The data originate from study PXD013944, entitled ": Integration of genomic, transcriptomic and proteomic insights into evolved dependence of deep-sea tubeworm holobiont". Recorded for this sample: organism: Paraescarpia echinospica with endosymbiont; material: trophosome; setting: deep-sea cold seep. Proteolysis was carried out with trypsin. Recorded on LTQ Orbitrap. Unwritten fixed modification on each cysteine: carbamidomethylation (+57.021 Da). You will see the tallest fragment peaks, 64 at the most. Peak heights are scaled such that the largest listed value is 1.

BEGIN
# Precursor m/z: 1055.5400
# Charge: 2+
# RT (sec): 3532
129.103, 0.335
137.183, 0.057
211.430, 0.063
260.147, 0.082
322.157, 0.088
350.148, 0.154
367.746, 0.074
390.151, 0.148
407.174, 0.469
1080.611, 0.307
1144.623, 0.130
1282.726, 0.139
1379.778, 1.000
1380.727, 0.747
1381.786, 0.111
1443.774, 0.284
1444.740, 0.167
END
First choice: WYGMKPTTPIISGGM(ox)NALR picked at isotope +1
Conf.: low
Ion assignments: 322.157 = a2; 350.148 = b2; 407.174 = b3; 1080.611 = y11-64; 1144.623 = y11; 1443.774 = y14